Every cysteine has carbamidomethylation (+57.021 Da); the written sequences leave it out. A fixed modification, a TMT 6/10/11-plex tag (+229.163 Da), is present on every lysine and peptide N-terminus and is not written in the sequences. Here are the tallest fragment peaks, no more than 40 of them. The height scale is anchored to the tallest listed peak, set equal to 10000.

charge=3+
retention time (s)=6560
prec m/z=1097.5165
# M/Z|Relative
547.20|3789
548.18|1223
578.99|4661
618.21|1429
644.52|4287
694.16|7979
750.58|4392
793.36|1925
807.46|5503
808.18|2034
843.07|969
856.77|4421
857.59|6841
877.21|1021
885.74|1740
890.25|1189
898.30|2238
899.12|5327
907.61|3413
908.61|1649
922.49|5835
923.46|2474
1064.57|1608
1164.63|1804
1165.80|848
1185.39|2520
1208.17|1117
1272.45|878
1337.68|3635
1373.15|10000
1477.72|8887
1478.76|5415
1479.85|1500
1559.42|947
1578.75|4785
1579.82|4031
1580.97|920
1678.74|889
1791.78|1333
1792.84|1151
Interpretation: EYATVEPHMVLNVTPTDSAEQMAPCDR
Estimated confidence: 99%
Other possibilities: none in contention
Modified residues: only the fixed ones
Molecular formula: C136[13C]4H221N36[15N]O48S3
Calculated monoisotopic mass: 3289.5256 Da
Precursor mass error: +0.6 ppm
Intensity explained: 74%
Backbone bonds with an ion: 12 of 26
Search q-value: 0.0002
Protein: Aminoacyl-histidine dipeptidase (PAPYR_8280, A0ABQ8UAY5)
Residues: 292-318
Species: Paratrimastix pyriformis
Annotation: 1373.15 -> b23^2 | 1477.72 -> y13 | 694.16 -> b10^2 or b4 | 922.49 -> b6 | 807.46 -> b12^2 | 1478.76 -> y13 isotope | 1578.75 -> y14 | 578.99 -> b8^2 | 856.77 -> b13^2 | 750.58 -> b11^2 | 644.52 -> b9^2 | 1579.82 -> y14 isotope | 547.20 -> y4 | 907.61 -> b14^2 | 1185.39 -> y21^2 | 923.46 -> b6 isotope | 793.36 -> b5 | 1164.63 -> y10 | 618.21 -> y5 | 1791.78 -> y16 | 548.18 -> y4 isotope | 1792.84 -> y16 isotope | 877.21 -> y7 | 1165.80 -> y10 isotope

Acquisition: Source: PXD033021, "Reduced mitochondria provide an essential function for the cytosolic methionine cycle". Species of origin: Paratrimastix pyriformis. The proteins were cleaved with trypsin. Tandem mass spectra were obtained on Orbitrap Fusion by means of CID fragmentation. Expect fragment mass errors of up to 0.5 m/z.